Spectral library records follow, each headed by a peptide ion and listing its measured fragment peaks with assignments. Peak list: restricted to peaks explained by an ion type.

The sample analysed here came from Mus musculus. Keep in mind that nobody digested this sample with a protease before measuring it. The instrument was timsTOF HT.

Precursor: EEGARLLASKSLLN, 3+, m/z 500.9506
  Mz:263.129, intensity:4, ion:b5-H2O²⁺
  Mz:442.304, intensity:8, ion:internal-KSLL
  Mz:525.241, intensity:64, ion:b5-H2O
  Mz:571.821, intensity:4, ion:b11²⁺
  Mz:574.354, intensity:4, ion:y5
  Mz:613.365, intensity:4, ion:y12-NH3²⁺
  Mz:619.350, intensity:13, ion:b12-H2O²⁺
  Mz:619.849, intensity:20, ion:b12-NH3²⁺
  Mz:621.882, intensity:100, ion:y12²⁺
  Mz:628.358, intensity:3, ion:b12²⁺
  Mz:638.327, intensity:43, ion:b6-H2O
  Mz:644.365, intensity:12, ion:y6-NH3
  Mz:661.386, intensity:26, ion:y6
  Mz:675.891, intensity:12, ion:b13-H2O²⁺
  Mz:686.400, intensity:18, ion:y13²⁺
  Mz:715.398, intensity:20, ion:y7-NH3
  Mz:732.425, intensity:55, ion:y7
  Mz:751.412, intensity:30, ion:b7-H2O
  Mz:822.447, intensity:18, ion:b8-H2O
  Mz:845.504, intensity:10, ion:y8
  Mz:909.478, intensity:11, ion:b9-H2O
  Mz:927.498, intensity:5, ion:b9
Probability correct: 99%